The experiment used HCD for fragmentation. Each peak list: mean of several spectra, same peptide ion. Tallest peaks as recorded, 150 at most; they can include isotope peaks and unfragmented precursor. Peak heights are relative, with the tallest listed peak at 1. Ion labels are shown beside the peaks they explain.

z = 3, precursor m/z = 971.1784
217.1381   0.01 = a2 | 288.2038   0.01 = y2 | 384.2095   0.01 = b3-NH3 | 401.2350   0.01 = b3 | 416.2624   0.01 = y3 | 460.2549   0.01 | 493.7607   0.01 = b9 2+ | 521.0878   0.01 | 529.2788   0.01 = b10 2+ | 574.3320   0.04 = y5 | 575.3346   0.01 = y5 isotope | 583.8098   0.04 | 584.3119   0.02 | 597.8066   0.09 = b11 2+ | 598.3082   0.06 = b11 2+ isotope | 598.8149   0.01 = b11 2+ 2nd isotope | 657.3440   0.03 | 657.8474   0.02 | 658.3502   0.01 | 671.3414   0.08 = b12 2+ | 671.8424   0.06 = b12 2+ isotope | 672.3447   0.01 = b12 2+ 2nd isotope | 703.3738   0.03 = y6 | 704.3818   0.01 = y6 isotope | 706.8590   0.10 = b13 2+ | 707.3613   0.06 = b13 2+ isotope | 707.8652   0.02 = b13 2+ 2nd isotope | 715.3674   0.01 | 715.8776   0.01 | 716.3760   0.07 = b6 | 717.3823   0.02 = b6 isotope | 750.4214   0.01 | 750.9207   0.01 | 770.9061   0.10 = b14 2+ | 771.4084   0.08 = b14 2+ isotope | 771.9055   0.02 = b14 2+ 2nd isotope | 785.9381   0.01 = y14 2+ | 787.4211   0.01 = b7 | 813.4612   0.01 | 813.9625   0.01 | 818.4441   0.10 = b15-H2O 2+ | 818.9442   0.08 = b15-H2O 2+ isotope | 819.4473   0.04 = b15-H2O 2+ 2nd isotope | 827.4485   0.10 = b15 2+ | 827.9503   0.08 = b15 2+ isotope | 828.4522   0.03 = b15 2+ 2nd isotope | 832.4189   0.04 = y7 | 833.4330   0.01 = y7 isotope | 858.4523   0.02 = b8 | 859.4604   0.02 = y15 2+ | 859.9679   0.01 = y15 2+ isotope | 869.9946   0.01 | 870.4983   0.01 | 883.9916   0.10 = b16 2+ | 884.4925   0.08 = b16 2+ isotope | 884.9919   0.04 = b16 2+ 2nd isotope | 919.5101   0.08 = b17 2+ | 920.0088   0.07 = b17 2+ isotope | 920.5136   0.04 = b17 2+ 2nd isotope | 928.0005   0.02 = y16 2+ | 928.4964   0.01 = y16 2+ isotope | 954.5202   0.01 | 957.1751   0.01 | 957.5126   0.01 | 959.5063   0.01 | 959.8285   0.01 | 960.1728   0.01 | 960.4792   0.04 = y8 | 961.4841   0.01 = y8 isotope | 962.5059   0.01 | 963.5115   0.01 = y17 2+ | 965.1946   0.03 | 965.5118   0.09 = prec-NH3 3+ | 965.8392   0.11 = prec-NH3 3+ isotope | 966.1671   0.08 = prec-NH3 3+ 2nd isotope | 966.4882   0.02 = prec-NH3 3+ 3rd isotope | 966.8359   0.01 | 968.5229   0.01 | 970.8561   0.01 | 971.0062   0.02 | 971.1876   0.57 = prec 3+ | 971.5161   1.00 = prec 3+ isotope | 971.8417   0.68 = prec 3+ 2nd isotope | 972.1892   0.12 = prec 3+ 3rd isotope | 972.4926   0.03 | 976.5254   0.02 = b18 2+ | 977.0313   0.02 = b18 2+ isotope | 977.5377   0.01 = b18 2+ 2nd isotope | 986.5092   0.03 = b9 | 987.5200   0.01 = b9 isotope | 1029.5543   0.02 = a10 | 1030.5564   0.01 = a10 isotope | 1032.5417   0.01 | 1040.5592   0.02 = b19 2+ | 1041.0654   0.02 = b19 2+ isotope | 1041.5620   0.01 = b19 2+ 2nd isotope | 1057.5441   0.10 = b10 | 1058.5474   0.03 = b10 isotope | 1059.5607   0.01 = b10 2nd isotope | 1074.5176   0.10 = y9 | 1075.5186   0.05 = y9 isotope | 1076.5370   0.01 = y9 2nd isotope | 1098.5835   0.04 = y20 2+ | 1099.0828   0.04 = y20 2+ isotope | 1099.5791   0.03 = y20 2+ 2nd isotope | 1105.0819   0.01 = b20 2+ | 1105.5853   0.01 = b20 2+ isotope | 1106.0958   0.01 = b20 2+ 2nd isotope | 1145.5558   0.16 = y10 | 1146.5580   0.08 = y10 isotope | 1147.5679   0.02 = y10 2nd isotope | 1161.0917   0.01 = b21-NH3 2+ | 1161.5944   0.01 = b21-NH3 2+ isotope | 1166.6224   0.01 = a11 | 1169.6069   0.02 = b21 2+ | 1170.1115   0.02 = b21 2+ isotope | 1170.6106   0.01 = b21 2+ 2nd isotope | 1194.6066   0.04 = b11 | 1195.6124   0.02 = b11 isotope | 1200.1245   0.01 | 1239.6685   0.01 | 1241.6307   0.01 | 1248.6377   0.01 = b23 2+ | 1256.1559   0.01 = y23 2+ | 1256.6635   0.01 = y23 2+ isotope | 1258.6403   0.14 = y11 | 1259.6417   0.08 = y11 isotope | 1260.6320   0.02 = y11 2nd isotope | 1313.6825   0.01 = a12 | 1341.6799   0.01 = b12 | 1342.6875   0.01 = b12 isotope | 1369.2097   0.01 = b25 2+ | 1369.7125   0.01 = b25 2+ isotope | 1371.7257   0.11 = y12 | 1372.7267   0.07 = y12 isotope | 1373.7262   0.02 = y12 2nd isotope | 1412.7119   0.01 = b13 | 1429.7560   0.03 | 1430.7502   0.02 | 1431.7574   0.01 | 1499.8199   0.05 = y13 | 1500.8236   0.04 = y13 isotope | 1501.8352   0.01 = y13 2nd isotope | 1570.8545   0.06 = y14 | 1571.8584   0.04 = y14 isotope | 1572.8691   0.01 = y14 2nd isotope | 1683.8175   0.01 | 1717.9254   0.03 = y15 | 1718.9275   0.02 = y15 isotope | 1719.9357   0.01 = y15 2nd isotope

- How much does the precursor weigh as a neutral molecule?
  2910.513 Da, found by subtracting 1.00728 from the m/z and multiplying the difference by 3.

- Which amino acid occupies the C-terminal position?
  Arginine (R)

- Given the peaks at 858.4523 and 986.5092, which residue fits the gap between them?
  Gap: 128.0569 | Match: glutamine (Q) | Residue mass: 128.0586

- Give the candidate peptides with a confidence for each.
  {"MIRISDAAQAHFAKLLANQEEGTQIR": 0.99}